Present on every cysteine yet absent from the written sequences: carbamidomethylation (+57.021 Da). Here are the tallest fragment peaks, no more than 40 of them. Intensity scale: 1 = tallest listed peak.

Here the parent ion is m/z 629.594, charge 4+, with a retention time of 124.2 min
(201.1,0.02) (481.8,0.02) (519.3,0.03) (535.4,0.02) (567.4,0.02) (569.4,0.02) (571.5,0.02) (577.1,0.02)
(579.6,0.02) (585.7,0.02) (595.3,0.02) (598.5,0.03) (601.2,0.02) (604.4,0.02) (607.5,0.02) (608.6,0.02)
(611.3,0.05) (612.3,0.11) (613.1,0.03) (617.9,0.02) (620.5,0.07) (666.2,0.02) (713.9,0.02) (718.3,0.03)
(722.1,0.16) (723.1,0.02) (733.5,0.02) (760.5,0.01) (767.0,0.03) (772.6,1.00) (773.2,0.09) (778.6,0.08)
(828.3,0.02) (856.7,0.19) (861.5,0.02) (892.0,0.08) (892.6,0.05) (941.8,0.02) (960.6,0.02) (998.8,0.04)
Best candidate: TVYGVNVAGVLWGIQAAHEQFKK, 90%
Calculated monoisotopic mass: 2514.3383 Da
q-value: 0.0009
Source protein: Diacetyl reductase [(S)-acetoin forming] (butA, P66775)
Residues: 107-129
Species: Staphylococcus aureus
Measured neutral mass: 2514.347 Da
Order taken from the database: T1-V2, G4-V5, N6-V7, G9-V10, W12-K23
Peak assignments:
(201.1,0.02)[unassigned] (481.8,0.02)[unassigned] (519.3,0.03)[y13(3+)] (535.4,0.02)[unassigned] (567.4,0.02)[unassigned] (569.4,0.02)[unassigned] (571.5,0.02)[unassigned] (577.1,0.02)[unassigned]
(579.6,0.02)[unassigned] (585.7,0.02)[unassigned] (595.3,0.02)[y16(3+)] (598.5,0.03)[unassigned] (601.2,0.02)[unassigned] (604.4,0.02)[unassigned] (607.5,0.02)[unassigned] (608.6,0.02)[unassigned]
(611.3,0.05)[unassigned] (612.3,0.11)[unassigned] (613.1,0.03)[unassigned] (617.9,0.02)[unassigned] (620.5,0.07)[unassigned] (666.2,0.02)[unassigned] (713.9,0.02)[unassigned] (718.3,0.03)[y20(3+)]
(722.1,0.16)[y12(2+)] (723.1,0.02)[unassigned] (733.5,0.02)[b7] (760.5,0.01)[unassigned] (767.0,0.03)[unassigned] (772.6,1.00)[y21(3+)] (773.2,0.09)[unassigned] (778.6,0.08)[y13(2+)]
(828.3,0.02)[unassigned] (856.7,0.19)[y15(2+)] (861.5,0.02)[unassigned] (892.0,0.08)[y16(2+)] (892.6,0.05)[unassigned] (941.8,0.02)[unassigned] (960.6,0.02)[b10] (998.8,0.04)[y18(2+)]

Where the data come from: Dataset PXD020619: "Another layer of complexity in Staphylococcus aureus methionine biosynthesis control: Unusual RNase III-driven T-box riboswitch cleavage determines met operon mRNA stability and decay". Species of origin: Staphylococcus aureus subsp. aureus str. Newman. Peptides were generated by digestion with trypsin. Method used for fragmentation: CID. The fragment scans are low resolution (about ±0.5 m/z).